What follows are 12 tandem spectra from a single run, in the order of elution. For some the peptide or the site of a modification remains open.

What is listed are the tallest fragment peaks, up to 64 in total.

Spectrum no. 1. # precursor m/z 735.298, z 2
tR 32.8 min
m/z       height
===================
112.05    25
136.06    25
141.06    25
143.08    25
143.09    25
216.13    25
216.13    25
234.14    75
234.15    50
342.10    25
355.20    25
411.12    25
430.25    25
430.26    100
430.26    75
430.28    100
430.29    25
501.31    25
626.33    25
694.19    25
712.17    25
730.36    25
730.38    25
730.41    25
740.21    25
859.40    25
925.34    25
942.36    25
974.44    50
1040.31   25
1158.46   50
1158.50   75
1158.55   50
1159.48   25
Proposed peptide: AAADS[+79.9663]DEDNAPVSK
P(correct): 90%
Next best: n/a
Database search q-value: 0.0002
Protein match: Eukaryotic translation initiation factor 5B (CHLRE_02g078100v5, A0A2K3E0D8)
Location: 71-84
Marked peaks: y2-H2O 216.13 | y2 234.15 | y4 430.26 | y5 501.31 | y7 730.38 | b7 740.21 | b10-H3PO4 942.36 | y9 974.44 | b10 1040.31 | y11-H3PO4 1158.50

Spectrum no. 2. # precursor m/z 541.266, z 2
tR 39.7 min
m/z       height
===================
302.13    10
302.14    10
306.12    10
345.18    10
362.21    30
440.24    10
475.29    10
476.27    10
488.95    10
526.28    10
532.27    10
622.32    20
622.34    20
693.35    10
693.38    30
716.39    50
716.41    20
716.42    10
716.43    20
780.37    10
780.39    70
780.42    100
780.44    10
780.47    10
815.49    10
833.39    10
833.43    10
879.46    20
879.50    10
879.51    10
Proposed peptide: SDVSAM[+15.9949]INTK
P(correct): 99%
Next best: n/a
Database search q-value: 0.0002
Protein match: ATP synthase subunit b', chloroplastic (ATPF2, A8J785)
Location: 137-146
Marked peaks: b3 302.14 | y3-NH3 345.18 | y3 362.21 | y4 475.29 | precursor-H2O²⁺ 532.27 | y5 622.32 | y6 693.35 | y7-CH4SO 716.39 | y7 780.39 | y8 879.46

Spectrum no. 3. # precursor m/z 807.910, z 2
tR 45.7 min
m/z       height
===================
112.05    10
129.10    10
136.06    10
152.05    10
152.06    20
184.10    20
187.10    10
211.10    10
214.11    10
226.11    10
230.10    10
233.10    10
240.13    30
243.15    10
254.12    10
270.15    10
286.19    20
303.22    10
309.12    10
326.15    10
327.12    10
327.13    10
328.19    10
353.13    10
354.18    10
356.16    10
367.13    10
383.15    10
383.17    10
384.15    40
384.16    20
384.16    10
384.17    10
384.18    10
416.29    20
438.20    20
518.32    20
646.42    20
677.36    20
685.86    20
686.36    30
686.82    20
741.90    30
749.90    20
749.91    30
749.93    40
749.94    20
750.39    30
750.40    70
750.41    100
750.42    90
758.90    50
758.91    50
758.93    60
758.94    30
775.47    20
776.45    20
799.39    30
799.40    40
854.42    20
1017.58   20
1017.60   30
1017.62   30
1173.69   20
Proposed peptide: QTNGVNKEFT[+79.9663]LRK
P(correct): 90%
Next best: n/a
Marked peaks: y2-NH3 286.19 | y2 303.22 | b3-H2O 326.15 | b3-NH3 327.13 | b4-H2O 383.17 | b4-NH3 384.16 | y3 416.29 | b12-H3PO4²⁺ 685.86 | b12-H3PO4²⁺+i 686.36 | precursor-H3PO4²⁺ 758.91 | precursor-NH3²⁺ 799.39 | y8-H3PO4 1017.58 | y10-H3PO4 1173.69

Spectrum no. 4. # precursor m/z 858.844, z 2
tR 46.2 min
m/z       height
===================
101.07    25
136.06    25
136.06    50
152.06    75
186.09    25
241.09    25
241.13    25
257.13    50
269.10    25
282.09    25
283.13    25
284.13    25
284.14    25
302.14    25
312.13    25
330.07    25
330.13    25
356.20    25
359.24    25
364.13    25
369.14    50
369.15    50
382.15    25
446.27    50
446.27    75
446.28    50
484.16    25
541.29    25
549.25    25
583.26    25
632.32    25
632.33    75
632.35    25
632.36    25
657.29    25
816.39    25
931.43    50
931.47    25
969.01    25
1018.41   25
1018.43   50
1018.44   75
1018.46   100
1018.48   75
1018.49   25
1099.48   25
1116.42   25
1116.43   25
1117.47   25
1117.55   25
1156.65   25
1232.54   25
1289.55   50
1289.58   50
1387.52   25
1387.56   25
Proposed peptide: GSGGAGDVSDS[+79.9663]DGESALR
P(correct): 80%
Next best: GSGGAGDVS[+79.9663]DSDGESALR (confidence 10%)
Protein match: VTT domain-containing protein (CHLRE_16g690350v5, A0A2K3CU74)
Location: 367-384
Marked peaks for the first candidate: int GGA 186.09 | b5-H2O 312.13 | y3 359.24 | b6-H2O 369.15 | y4 446.27 | y6 632.33 | y8-H3PO4 816.39 | y9-H3PO4 931.43 | y10-H3PO4 1018.44 | y10 1116.42 | y12-H3PO4 1232.54 | y13-H3PO4 1289.55 | y13 1387.52

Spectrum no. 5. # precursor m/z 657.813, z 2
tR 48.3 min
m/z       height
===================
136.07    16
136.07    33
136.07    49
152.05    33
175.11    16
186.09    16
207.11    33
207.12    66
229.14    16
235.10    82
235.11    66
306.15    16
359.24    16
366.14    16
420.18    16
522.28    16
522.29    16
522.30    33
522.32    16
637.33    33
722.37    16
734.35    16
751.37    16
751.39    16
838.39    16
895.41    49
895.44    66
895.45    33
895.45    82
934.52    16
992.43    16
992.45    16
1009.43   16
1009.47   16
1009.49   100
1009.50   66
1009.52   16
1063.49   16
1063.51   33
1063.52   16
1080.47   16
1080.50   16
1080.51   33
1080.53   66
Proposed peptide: AYANGSNDYLAR
P(correct): 99%
Next best: n/a
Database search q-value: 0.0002
Marked peaks: imm. Y 136.07 | a2 207.11 | b2 235.11 | b3 306.15 | y3 359.24 | b4 420.18 | y4 522.30 | y5 637.33 | y6-NH3 734.35 | y6 751.37 | y7 838.39 | y8 895.44 | y9-NH3 992.45 | y9 1009.47 | y10-NH3 1063.49 | y10 1080.51

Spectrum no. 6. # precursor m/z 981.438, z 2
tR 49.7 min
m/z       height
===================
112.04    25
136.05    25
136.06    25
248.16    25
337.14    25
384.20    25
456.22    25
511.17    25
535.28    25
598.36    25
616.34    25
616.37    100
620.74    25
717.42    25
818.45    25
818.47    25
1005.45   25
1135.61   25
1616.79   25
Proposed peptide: EGS[+79.9663]VGGNM[+15.9949]GGMATTPTAVTK
P(correct): 40%
Next best: EGS[+79.9663]VGGNMGGM[+15.9949]ATTPTAVTK (confidence 15%)
Marked peaks for the first candidate: y2 248.16 | y6-H2O 598.36 | y6 616.37 | y7 717.42 | y8 818.47

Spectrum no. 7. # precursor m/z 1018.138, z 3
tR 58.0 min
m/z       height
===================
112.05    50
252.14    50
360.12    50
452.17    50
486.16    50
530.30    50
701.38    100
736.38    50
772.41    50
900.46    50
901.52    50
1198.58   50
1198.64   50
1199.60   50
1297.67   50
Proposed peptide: NAT[+79.9663]PAVDGRAS[+79.9663]PVPM[+15.9949]DVSGPGGAANGLGAGGR
P(correct): 60%
Next best: n/a
Marked peaks: y6 530.30 | y8 701.38 | y9 772.41 | y11 900.46 | y15 1198.58 | y16 1297.67

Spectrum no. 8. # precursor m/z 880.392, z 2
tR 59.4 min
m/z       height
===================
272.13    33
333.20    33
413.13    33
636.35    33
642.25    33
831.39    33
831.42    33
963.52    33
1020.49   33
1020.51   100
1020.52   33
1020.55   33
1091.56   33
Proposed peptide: GS[+79.9663]GDGGGTAGGGGGVFGVTGR
P(correct): 35%
Next best: GSGDGGGT[+79.9663]AGGGGGVFGVTGR (confidence 25%)
Marked peaks for the first candidate: y6 636.35 | b9-H3PO4 642.25 | precursor-H3PO4²⁺ 831.39 | y11 963.52 | y12 1020.52 | y13 1091.56

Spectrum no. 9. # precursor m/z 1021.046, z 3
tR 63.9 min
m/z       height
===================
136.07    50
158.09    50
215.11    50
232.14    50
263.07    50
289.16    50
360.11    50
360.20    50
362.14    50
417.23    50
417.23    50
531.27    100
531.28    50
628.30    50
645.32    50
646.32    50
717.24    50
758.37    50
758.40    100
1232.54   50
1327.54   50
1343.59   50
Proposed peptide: M[+15.9949]DVEEDEYDDS[+79.9663]EFEDDEDLNNGAGGR
P(correct): 80%
Next best: M[+15.9949]DVEEDEY[+79.9663]DDSEFEDDEDLNNGAGGR (confidence 10%)
Protein match: SRP54-type proteins GTP-binding domain-containing protein (CHLRE_16g683950v5, A8IS72)
Location: 308-333
Marked peaks for the first candidate: y1-NH3 158.09 | b2 263.07 | y3 289.16 | int EDD 360.11 | y4 360.20 | b3 362.14 | y5 417.23 | y6 531.27 | y7 645.32 | b6-H2O 717.24 | y8 758.40 | y12 1232.54

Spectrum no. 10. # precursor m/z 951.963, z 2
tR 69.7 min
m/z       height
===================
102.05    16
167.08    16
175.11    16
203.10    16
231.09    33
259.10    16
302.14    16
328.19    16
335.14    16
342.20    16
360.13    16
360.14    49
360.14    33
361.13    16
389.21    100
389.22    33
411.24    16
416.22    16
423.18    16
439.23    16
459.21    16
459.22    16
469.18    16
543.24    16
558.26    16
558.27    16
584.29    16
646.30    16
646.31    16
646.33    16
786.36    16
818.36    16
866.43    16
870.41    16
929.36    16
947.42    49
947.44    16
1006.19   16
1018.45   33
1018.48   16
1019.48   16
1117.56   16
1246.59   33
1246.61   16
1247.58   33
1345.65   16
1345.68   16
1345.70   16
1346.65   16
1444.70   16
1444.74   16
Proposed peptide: TEEVVVEVAEGDAADVDR
P(correct): 99%
Next best: n/a
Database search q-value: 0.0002
Protein match: Aldehyde dehydrogenase domain-containing protein (CHLRE_12g500150v5, A0A2K3D399)
Location: 80-97
Marked peaks: b2 231.09 | b3 360.14 | y3 389.22 | b4 459.21 | y5-NH3 558.26 | b5 558.27 | y6 646.31 | y8 818.36 | y9 947.42 | y10 1018.45 | y13 1345.65 | y13+i 1346.65 | y14 1444.70

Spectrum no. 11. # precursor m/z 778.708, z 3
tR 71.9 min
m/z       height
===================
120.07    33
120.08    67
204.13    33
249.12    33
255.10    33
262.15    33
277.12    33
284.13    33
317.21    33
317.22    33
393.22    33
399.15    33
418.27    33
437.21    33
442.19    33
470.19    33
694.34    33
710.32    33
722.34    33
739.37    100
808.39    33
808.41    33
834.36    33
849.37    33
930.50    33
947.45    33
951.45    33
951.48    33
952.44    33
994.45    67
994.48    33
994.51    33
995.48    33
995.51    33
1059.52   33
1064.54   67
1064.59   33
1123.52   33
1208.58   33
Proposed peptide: LVGPEDQPDLFEGENM[+15.9949]ETLGK
P(correct): 90%
Next best: n/a
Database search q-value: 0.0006
Protein match: Uncharacterized protein (CHLRE_17g732250v5, A8JFD6)
Location: 74-94
Marked peaks: imm. F 120.08 | int GPE 284.13 | y3 317.22 | y4 418.27 | int PEDQ 470.19 | y6 694.34 | b7-NH3 722.34 | b7 739.37 | y7 808.39 | b9 951.45 | y9 994.45 | b10 1064.54 | y10 1123.52

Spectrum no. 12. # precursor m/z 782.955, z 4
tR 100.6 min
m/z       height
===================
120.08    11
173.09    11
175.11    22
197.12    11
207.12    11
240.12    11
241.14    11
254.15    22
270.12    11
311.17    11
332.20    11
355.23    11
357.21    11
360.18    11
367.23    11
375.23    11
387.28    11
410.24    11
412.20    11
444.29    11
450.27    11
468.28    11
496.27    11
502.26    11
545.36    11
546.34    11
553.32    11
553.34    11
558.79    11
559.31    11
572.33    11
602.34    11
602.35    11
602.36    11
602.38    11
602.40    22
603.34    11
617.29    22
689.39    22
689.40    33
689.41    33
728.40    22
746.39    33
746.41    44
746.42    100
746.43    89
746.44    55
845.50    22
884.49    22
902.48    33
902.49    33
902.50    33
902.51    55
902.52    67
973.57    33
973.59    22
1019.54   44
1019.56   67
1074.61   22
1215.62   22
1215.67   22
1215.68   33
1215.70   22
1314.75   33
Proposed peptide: LAFAPHPDGLPVVATIVSAVVTAGVGSGTGIVR
P(correct): 90%
Next best: n/a
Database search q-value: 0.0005
Protein match: Uncharacterized protein (CHLRE_18g750047v5, A0A2K3CNK7)
Location: 2494-2526
Marked peaks: imm. F 120.08 | b3 332.20 | int VSAV 357.21 | y3 387.28 | y4 444.29 | b11²⁺ 558.79 | y6 602.36 | y7 689.40 | y8-H2O 728.40 | y8 746.42 | y10-H2O 884.49 | y10 902.50 | b10 1019.54 | b12 1215.67 | b13 1314.75

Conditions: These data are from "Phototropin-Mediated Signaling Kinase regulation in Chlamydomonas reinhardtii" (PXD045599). The sample material stems from Chlamydomonas reinhardtii. Phosphoproteomics of Chlamydomonas reinhardtii wild type and phototropin mutant cells to find kinases in the phototropin signaling pathway. Cells were dark acclimated and then exposed to blue light. Proteins were digested with trypsin. Measured on TripleTOF 5600.